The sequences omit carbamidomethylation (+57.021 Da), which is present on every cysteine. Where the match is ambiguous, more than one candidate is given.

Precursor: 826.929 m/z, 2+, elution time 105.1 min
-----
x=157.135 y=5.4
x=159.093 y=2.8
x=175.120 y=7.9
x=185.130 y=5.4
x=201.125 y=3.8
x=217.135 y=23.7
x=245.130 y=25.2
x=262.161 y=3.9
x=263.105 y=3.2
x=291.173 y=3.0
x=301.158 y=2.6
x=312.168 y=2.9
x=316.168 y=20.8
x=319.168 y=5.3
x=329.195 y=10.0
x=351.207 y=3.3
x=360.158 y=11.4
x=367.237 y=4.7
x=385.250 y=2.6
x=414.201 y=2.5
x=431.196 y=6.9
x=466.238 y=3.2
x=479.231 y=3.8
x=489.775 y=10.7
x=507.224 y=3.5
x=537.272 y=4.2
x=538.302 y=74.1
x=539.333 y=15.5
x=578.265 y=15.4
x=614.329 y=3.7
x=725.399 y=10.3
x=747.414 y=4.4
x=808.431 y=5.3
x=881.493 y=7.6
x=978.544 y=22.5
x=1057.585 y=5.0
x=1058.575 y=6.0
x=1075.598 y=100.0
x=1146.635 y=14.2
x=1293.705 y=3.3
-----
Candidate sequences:
#1 FDPFAPPGVGEPIPGR | 99%
Calculated monoisotopic mass: 1651.8358 Da | Intensity explained: 88% | Backbone bonds with an ion: 10 of 15 | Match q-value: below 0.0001 | Taxon: Bombyx mori | Order not shown by the fragments: F1-D2, G8-V9, G10-E11, P12-I13, P14-G15
Fragment annotation: [(175.120, "y1"), (329.195, "y3"), (539.333, "y5"), (725.399, "y7"), (881.493, "y9"), (978.544, "y10"), (489.775, "y10++"), (1075.598, "y11"), (538.302, "y11++"), (1146.635, "y12"), (1293.705, "y13"), (263.105, "b2"), (360.158, "b3"), (507.224, "b4"), (578.265, "b5"), (312.168, "y3-NH3"), (1057.585, "y11-H2O"), (1058.575, "y11-NH3"), (479.231, "a4"), (217.135, "int(PF-CO)"), (245.130, "int(PF)"), (316.168, "int(PFA)"), (351.207, "int(PPGV)"), (431.196, "int(DPFA)"), (537.272, "int(PPGVGE)")]

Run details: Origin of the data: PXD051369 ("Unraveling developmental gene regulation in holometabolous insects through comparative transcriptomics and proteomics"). This sample is of Bombyx mori origin. Recorded for this sample: material: whole animal; time: egg, freshly laid (white); stage: egg. Enzyme used for proteolysis: trypsin. Fragmentation: HCD; instrument: Orbitrap Exploris 480.